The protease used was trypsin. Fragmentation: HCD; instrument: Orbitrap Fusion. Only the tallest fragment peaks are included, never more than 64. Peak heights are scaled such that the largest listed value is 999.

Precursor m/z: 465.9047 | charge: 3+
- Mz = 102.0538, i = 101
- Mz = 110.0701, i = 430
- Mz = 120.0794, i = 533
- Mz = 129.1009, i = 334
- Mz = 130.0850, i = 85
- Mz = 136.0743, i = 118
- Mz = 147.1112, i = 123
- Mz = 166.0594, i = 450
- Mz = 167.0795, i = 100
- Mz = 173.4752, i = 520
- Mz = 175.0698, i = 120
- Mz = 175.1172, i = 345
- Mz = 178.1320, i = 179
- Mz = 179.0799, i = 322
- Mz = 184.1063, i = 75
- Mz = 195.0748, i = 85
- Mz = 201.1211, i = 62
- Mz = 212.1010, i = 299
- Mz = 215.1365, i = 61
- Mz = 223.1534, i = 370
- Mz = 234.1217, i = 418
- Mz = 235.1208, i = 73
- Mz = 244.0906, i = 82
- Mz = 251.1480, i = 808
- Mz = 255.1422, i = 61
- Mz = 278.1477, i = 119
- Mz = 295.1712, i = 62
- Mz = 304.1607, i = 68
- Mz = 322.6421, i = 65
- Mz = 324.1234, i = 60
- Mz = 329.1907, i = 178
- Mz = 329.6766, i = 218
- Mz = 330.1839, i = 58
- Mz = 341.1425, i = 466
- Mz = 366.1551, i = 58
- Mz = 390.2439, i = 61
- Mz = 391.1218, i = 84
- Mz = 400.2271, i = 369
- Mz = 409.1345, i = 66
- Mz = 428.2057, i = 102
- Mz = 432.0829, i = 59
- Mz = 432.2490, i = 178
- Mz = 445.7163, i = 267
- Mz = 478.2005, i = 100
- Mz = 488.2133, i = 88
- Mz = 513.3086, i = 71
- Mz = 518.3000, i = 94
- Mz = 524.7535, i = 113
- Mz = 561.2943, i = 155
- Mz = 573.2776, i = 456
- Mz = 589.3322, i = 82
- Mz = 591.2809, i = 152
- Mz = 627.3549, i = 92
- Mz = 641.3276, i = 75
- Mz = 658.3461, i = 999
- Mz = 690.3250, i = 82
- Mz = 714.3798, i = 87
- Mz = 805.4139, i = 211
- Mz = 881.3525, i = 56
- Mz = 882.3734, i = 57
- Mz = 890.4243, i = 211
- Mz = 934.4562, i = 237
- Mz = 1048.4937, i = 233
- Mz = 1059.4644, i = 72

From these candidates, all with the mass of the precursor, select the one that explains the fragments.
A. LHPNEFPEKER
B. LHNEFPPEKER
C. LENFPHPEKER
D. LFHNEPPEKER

A, peptide LHPNEFPEKER.

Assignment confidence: 0.99
Labelled peaks: 102.0538 = E immonium, 110.0701 = H immonium, 120.0794 = F immonium, 175.1172 = y1, 184.1063 = PN-CO internal, 212.1010 = PN internal, 223.1534 = a2, 244.0906 = NE internal, 251.1480 = b2, 304.1607 = y2, 329.6766 = y5 2+, 341.1425 = PNE internal, 428.2057 = y10 3+, 432.2490 = y3, 478.2005 = HPNE internal, 488.2133 = PNEF internal, 524.7535 = y8 2+, 561.2943 = y4, 573.2776 = y9 2+, 591.2809 = b5, 658.3461 = y5, 805.4139 = y6, 934.4562 = y7, 1048.4937 = y8